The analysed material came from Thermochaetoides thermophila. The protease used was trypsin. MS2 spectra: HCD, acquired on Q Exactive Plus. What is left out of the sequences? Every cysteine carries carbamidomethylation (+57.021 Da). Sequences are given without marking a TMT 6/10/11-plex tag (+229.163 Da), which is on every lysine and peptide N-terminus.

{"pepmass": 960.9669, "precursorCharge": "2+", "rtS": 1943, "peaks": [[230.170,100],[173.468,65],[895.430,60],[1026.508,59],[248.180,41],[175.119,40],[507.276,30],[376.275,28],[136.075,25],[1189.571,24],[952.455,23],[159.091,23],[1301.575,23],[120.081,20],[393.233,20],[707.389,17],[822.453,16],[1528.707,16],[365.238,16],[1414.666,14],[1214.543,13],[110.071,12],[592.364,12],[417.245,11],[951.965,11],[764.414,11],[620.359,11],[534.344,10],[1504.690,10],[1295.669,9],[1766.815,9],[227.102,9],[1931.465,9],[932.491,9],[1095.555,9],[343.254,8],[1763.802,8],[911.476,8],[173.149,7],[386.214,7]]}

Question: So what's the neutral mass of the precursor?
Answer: That works out to 1919.919 Da: (m/z − 1.00728) × 2.

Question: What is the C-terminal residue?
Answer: Arginine, written R.

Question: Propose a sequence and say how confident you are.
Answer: YNLSGFDYWELER (very strong)

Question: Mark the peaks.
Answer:
Imm-F: 120.081
Imm-Y: 136.075
Imm-W: 159.091
y1: 175.119
intact tag: 230.170
a1: 365.238
b1: 393.233
y3: 417.245
b2: 507.276
a3: 592.364
b3: 620.359
b4: 707.389
b5: 764.414
y6: 895.430
b6: 911.476
p-H2O(2+): 951.965
p-NH3(2+): 952.455
b7: 1026.508
b8: 1189.571
y9: 1214.543
y10: 1301.575
y11: 1414.666
b10: 1504.690
y12: 1528.707
Apparently also in the isolation window: ELFPSEYLSPEVQAQLPEGYK/3 at m/z 961.51, with y1 376.275, y5 822.453, b6 932.491, b7 1095.555, b9 1295.669